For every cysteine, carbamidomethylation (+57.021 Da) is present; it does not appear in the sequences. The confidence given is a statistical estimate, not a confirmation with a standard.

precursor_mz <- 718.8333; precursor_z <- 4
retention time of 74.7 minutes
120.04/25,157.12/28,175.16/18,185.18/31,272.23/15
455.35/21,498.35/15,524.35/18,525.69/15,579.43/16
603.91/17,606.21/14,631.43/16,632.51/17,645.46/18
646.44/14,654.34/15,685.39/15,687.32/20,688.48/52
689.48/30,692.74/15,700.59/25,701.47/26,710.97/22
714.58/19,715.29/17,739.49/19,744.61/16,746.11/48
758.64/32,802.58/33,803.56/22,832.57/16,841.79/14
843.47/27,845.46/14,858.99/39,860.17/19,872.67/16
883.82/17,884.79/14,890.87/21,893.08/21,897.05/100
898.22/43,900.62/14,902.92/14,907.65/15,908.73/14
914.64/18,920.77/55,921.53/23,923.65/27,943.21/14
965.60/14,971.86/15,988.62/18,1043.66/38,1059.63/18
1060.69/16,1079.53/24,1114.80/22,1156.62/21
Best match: LAALRDEEEELLDSRDDDAAFYCR, probability 0.99
Precursor mass error: +2.1 ppm; Share of listed intensity explained: 40%; Backbone bonds with an ion: 11 of 23; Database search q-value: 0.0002; Species: Toxoplasma gondii
Labelled peaks:
ion	m/z
Imm-F	120.04
a2 or y1-H2O	157.12
y1	175.16
b2	185.18
y3	498.35
y4	645.46
y11 2+	688.48
prec-H2O 4+	714.58
y12 2+	746.11
y13 2+	802.58
y14 2+	858.99
y22 3+	897.05
y23 3+	920.77
y15 2+	923.65
b18 2+	1043.66
b20 2+	1114.80
b10	1156.62

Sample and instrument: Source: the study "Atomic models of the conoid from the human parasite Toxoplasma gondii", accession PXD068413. Biological source: Toxoplasma gondii. The enzyme used for digestion was trypsin. These spectra were measured on Orbitrap Eclipse. Fragment tolerance: 0.5 m/z.